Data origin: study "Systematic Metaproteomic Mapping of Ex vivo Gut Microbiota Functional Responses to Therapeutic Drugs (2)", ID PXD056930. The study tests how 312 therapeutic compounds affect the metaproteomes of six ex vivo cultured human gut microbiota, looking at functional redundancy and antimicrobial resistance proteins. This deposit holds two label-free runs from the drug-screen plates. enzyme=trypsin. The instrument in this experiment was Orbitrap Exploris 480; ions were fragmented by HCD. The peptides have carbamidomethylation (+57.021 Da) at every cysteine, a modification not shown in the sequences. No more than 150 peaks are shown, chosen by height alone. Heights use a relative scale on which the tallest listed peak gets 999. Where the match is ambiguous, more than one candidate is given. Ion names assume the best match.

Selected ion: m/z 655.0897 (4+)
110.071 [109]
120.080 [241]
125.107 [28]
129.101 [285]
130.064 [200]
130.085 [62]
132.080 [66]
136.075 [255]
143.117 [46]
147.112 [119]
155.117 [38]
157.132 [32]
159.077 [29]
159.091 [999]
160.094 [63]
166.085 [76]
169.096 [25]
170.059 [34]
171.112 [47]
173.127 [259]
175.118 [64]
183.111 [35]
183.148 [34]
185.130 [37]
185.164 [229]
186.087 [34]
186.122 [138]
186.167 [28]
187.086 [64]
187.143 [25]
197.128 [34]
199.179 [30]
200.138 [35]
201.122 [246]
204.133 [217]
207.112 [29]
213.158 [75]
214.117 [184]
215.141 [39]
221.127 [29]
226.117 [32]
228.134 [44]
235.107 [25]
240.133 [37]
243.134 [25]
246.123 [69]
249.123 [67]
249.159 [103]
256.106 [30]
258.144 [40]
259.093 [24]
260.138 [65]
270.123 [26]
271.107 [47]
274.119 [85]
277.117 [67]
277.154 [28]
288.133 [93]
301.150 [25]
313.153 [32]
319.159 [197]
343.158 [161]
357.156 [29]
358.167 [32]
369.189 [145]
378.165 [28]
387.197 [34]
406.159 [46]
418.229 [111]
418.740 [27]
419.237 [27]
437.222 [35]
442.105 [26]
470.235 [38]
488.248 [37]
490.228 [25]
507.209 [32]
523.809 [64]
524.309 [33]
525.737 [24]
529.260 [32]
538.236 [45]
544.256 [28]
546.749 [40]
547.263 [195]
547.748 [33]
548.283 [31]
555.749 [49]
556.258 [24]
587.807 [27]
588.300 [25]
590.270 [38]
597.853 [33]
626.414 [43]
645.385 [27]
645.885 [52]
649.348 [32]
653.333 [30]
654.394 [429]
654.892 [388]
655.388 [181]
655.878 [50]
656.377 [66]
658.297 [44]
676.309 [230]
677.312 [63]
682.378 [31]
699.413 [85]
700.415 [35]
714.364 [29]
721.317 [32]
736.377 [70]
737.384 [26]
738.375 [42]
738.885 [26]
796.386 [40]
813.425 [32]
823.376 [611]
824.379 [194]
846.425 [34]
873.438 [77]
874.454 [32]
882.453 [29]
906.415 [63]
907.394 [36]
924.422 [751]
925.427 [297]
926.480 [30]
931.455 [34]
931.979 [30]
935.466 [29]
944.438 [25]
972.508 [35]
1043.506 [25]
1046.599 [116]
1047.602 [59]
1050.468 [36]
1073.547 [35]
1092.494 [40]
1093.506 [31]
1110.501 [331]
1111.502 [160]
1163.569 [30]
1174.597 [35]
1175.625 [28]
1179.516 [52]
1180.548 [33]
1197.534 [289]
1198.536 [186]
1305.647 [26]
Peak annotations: 147.112 [y1], 649.348 [y6], 736.377 [y7], 873.438 [y8], 437.222 [y8++], 972.508 [y9], 1073.547 [y10], 1174.597 [y11], 587.807 [y11++], 1305.647 [y12], 738.375 [y14++], 931.455 [y18++], 213.158 [b2], 813.425 [b7], 129.101 [y1-H2O], 130.085 [y1-NH3], 258.144 [y2-NH3], 277.154 [b5-NH3++], 796.386 [b7-NH3], 1163.569 [b22-NH3++], 185.164 [a2], 301.150 [int. ATQ], 343.158 [int. LND], 358.167 [int. NDK], 110.071 [immonium H], 159.091 [immonium W], 160.094 [immonium W isotope], 186.167 [a2 isotope], 737.384 [y7 isotope]
Best candidate: VLNDKWGITDGLMTTVHSTTATQK
Assignment confidence: 99%
PTMs: none; Chemical formula: C113H185N31O38S; Matched intensity: 21%; Backbone bonds with an ion: 12 of 23; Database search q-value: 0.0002